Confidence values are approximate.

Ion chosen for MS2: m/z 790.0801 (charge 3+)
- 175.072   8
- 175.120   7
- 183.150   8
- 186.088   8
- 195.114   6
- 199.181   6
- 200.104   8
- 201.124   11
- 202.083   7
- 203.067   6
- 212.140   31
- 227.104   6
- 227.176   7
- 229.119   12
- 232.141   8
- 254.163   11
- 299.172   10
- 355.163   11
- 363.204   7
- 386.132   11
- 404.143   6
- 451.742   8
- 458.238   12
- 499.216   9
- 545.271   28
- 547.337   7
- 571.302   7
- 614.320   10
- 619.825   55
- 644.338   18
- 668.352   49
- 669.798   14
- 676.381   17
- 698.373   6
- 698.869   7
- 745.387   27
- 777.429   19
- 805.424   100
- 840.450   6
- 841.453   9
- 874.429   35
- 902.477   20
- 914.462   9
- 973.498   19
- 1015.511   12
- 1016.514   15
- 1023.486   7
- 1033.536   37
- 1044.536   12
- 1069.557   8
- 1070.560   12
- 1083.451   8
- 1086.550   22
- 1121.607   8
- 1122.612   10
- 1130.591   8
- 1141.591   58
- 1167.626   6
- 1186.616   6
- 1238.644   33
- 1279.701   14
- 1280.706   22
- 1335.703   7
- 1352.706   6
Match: LDPRPPVEEPPPAVETVSPEGR
Match confidence: confident
Explained intensity: 55%
Bond coverage: 14 of 21
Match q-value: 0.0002
Stretches of unproven order: L1-D2, P3-P6, V7-E9, P19-E20
Labelled peaks:
- 175.072   8 <?>
- 175.120   7 <y1>
- 183.150   8 <?>
- 186.088   8 <?>
- 195.114   6 <int. PP>
- 199.181   6 <?>
- 200.104   8 <?>
- 201.124   11 <a2>
- 202.083   7 <?>
- 203.067   6 <?>
- 212.140   31 <?>
- 227.104   6 <int. EP>
- 227.176   7 <?>
- 229.119   12 <b2>
- 232.141   8 <y2>
- 254.163   11 <int. PR>
- 299.172   10 <?>
- 355.163   11 <?>
- 363.204   7 <int. PPPA>
- 386.132   11 <?>
- 404.143   6 <?>
- 451.742   8 <?>
- 458.238   12 <y4>
- 499.216   9 <?>
- 545.271   28 <y5>
- 547.337   7 <int. PRPPV>
- 571.302   7 <y11^2>
- 614.320   10 <b11^2>
- 619.825   55 <y12^2>
- 644.338   18 <y6>
- 668.352   49 <y13^2>
- 669.798   14 <?>
- 676.381   17 <b6>
- 698.373   6 <b13^2>
- 698.869   7 <b13^2 M+1>
- 745.387   27 <y7>
- 777.429   19 <?>
- 805.424   100 <?>
- 840.450   6 <?>
- 841.453   9 <?>
- 874.429   35 <y8>
- 902.477   20 <?>
- 914.462   9 <?>
- 973.498   19 <y9>
- 1015.511   12 <?>
- 1016.514   15 <b9-17>
- 1023.486   7 <?>
- 1033.536   37 <b9>
- 1044.536   12 <y10>
- 1069.557   8 <?>
- 1070.560   12 <y20^2>
- 1083.451   8 <?>
- 1086.550   22 <?>
- 1121.607   8 <?>
- 1122.612   10 <?>
- 1130.591   8 <b10>
- 1141.591   58 <y11>
- 1167.626   6 <?>
- 1186.616   6 <?>
- 1238.644   33 <y12>
- 1279.701   14 <?>
- 1280.706   22 <?>
- 1335.703   7 <y13>
- 1352.706   6 <?>

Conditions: Protein cleavage by trypsin. Instrument used: Orbitrap Fusion. Fragmentation used: HCD.